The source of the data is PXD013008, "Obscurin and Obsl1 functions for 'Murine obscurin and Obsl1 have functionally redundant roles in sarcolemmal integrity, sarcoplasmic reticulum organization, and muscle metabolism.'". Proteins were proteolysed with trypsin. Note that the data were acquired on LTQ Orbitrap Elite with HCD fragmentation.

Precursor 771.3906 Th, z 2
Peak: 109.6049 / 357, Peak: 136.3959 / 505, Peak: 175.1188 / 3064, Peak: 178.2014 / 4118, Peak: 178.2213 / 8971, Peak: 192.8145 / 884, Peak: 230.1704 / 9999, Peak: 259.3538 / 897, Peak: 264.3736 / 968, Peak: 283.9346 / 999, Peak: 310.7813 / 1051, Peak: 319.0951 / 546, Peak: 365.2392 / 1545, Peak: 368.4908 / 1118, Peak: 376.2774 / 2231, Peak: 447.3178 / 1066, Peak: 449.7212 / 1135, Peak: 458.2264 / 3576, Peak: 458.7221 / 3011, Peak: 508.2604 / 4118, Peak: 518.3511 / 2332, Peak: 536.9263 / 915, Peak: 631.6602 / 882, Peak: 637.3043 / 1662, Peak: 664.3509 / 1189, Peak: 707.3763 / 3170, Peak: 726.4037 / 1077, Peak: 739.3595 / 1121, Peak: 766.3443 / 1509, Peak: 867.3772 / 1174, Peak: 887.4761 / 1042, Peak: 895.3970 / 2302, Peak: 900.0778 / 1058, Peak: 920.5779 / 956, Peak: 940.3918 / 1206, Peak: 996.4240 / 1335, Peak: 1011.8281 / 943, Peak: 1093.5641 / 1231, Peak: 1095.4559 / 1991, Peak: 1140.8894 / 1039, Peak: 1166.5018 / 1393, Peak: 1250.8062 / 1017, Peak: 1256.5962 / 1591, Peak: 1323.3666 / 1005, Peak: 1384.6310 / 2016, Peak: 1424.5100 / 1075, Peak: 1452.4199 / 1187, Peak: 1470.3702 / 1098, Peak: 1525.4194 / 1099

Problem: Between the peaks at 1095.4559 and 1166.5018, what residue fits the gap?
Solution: Subtraction gives 71.0459, which matches the residue mass of alanine (A) (71.0371).

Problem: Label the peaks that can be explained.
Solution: [(376.2774, "y(1) +K(+229.16)"), (447.3178, "y(2) +A"), (518.3511, "y(3) +A"), (508.2604, "b(2) +(+229.16)-YD"), (637.3043, "b(3) +E"), (766.3443, "b(4) +E"), (895.3970, "b(5) +E"), (1095.4559, "b(7) +EA"), (1166.5018, "b(8) +A"), (887.4761, "y(6)-H2O"), (365.2392, "a(1)"), (230.1704, "cleaved tag")]

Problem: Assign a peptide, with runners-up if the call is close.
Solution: (+229.16)-YDEEEEAAK(+229.16) - very strong

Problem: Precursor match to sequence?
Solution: The theoretical value, m/z 771.3904, yields a relative error of +0.2 ppm.

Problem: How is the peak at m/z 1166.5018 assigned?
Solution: At m/z 1166.5018 the ion is b(8), which denotes the first 8 residues (YDEEEEAA), charge 1+.

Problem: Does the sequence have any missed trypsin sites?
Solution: No, none.

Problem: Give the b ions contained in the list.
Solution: b2, b3, b4, b5, b7 and b8.